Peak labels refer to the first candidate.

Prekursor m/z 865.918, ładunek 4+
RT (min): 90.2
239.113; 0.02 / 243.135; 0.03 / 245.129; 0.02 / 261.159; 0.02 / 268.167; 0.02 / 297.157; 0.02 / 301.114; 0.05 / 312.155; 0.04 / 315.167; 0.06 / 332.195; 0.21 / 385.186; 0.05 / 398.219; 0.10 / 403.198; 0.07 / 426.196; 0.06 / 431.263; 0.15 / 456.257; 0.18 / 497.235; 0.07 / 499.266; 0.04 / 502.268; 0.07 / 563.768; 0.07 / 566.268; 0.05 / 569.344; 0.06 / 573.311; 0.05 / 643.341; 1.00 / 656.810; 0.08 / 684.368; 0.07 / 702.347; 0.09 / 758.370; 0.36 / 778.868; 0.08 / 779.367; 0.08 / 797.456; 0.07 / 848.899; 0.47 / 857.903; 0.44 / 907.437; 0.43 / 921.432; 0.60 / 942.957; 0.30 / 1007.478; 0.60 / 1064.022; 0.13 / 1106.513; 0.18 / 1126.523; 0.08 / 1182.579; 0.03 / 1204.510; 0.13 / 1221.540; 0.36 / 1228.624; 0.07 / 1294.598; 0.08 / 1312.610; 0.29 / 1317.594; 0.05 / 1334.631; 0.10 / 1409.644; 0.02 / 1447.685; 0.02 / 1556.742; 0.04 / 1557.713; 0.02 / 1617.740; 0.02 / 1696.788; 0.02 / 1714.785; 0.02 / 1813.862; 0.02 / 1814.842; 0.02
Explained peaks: int. HT (239.113), int. EL (243.135), int. PF (245.129), b2 (261.159), int. DNA (301.114), int. PDV (312.155), y3-NH3 (315.167), y3 (332.195), int. TWP (385.186), b3 (398.219), int. PFSA (403.198), int. PDVN (426.196), y4 (431.263), int. PDVNA (497.235), b4 (499.266), int. PFSAV (502.268), b10++ (563.768), y6 (643.341), b11++ (656.810), y7 (758.370), b13++ (778.868), b13++ 13C (779.367), b15-H2O++ (848.899), b15++ (857.903), b16++ (907.437), y8 (921.432), b17++ (942.957), b18++ (1007.478), b19++ (1064.022), y10 (1106.513), b10 (1126.523), y11-NH3 (1204.510), y11 (1221.540), b11-H2O (1294.598), b11 (1312.610), y12-NH3 (1317.594), y12 (1334.631), b13 (1556.742), b15-H2O (1696.788), b15 (1714.785), b16 (1813.862)
Peptide: FLHTNSTSHTWPFSAVAELIDNAYDPDVNAK
Confidence: 99%
Competing matches: none in contention
Mods: none; From protein: MORC family CW-type zinc finger protein 3 (Morc3, F7BJB9); Position in protein: 18-48

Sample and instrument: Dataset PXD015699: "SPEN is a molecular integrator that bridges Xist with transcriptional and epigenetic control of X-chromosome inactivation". The sample material stems from Mus musculus. Recorded for this sample: material: nuclear extract; extract: GFP-trap immunoprecipitate. The sample was digested using trypsin. Instrument: Q Exactive HF-X, HCD.